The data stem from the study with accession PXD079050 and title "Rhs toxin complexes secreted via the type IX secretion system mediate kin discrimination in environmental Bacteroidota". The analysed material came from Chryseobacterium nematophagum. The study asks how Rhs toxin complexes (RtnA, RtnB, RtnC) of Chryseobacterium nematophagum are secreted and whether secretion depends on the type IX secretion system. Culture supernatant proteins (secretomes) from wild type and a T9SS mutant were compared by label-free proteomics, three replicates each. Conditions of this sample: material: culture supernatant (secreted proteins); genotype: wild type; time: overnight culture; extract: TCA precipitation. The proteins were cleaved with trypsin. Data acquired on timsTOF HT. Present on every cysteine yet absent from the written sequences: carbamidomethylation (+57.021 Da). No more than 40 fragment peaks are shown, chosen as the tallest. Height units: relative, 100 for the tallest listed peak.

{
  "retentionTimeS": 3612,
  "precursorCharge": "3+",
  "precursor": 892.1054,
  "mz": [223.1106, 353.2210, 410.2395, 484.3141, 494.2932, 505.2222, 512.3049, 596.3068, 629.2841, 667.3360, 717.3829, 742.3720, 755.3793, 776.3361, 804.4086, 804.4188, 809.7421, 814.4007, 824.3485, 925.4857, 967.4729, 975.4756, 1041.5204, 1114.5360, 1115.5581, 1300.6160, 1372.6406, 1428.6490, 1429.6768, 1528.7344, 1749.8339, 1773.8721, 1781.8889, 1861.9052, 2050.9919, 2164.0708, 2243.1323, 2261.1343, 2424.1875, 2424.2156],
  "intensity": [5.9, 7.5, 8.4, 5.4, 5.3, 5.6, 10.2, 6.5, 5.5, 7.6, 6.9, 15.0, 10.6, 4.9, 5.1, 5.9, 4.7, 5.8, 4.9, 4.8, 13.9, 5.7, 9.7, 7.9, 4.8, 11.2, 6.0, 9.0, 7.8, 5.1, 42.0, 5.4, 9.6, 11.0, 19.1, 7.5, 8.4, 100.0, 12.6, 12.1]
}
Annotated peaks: y5 at 629.2841, y6 +L at 742.3720, y9 +DAL at 1041.5204, y15 at 1749.8339, y17^2+ +SI at 975.4756, y18 +T at 2050.9919, y19 +L at 2164.0708, y20 +P at 2261.1343, y21 +Y at 2424.1875, b11 at 1300.6160, y20-18 at 2243.1323, a2 at 223.1106, int. PLTSI at 512.3049
Peptide matches:
1) SYYPLTSIPDYYGIDALLSEEHK 0.90
Mods: none | Chemical formula: C124H180N26O40 | Theoretical neutral mass: 2673.2850 Da | Precursor mass error: +3.5 ppm | Bonds covered: 10 of 22